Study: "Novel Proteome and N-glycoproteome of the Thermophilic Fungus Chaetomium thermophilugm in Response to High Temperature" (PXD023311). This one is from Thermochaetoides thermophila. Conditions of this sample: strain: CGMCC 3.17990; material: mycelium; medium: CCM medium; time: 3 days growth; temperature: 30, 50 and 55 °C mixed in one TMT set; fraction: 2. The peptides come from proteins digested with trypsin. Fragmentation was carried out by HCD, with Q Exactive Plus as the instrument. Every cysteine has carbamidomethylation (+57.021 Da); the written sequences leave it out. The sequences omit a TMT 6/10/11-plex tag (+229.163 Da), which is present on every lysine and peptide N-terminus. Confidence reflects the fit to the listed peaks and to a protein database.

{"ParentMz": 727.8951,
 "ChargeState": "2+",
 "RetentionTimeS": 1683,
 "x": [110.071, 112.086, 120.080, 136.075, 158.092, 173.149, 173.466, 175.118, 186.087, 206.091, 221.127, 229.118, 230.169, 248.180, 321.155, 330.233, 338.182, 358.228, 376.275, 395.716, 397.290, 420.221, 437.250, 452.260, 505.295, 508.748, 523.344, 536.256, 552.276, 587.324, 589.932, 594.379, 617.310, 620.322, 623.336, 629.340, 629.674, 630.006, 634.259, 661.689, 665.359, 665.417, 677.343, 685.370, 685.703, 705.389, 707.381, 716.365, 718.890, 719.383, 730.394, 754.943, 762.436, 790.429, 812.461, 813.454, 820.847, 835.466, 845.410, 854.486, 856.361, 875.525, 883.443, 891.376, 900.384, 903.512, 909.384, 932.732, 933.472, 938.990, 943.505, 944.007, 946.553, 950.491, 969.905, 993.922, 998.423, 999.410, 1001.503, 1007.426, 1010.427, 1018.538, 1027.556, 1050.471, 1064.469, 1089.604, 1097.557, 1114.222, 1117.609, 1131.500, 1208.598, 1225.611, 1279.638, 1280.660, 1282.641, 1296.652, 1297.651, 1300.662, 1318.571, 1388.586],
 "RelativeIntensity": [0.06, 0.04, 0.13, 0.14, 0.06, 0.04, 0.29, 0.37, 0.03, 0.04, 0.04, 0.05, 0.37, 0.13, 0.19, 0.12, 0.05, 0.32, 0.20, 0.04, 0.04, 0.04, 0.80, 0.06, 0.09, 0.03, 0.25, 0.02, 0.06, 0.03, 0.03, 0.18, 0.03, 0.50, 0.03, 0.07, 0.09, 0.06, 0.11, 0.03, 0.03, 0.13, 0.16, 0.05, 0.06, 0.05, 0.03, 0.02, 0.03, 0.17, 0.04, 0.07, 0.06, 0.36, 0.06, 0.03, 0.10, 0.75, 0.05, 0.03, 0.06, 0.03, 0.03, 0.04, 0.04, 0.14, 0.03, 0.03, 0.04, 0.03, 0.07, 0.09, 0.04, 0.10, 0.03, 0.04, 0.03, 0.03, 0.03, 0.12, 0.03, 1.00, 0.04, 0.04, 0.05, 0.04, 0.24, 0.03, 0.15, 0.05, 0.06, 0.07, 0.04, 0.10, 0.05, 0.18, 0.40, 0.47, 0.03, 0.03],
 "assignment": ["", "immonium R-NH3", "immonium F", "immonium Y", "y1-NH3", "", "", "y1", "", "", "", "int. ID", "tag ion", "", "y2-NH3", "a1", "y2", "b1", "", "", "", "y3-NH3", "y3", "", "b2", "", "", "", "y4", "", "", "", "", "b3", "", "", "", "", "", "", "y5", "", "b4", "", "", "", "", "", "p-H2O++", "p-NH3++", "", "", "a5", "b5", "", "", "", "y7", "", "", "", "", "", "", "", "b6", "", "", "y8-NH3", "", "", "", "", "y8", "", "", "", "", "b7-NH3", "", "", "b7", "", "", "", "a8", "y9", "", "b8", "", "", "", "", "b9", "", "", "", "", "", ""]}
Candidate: QFN[Deamidated]GLIDVYR, near certain, 99%
PTMs: deamidation on N3
Chemical formula: C64[13C]4H104N15[15N]O19
Monoisotopic mass: 1453.7768 Da
Share of listed intensity explained: 58%
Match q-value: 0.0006
Protein's organism: Chaetomium thermophilum
Order not fixed by the main ion series: none